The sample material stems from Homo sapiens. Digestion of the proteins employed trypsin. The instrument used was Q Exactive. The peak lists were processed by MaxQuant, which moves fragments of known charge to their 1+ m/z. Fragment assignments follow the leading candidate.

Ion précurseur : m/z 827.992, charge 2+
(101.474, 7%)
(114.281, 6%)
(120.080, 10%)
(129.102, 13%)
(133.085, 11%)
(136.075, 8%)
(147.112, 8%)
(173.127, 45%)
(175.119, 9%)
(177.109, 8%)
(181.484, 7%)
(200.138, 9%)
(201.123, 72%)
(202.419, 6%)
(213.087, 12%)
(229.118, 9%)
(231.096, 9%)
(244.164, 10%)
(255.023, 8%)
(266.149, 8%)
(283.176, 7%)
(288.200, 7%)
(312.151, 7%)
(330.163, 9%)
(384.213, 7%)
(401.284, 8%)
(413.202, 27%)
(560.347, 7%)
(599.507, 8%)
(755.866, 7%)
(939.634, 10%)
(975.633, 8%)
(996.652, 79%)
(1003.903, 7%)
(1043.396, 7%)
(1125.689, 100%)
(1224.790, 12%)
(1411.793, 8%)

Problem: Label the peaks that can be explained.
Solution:
ion	m/z
y1	175.119
y2	288.200
y3	401.284
y9	939.634
y10	996.652
y11	1125.689
y12	1224.790
b2	201.123
b3	330.163
b3-H2O	312.151
b4-H2O	413.202
a2	173.127
ET-H2O internal	213.087
VE internal	229.118
ET internal	231.096

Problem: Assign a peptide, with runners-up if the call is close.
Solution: TVETVEGGGLVVILLR
Match confidence: 99%

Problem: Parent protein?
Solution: RNA cytidine acetyltransferase (NAT10, Q9H0A0), residues 137 to 152.

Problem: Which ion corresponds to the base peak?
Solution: The ion y11 accounts for m/z 1125.689: the last 11 residues (EGGGLVVILLR), charge 1+.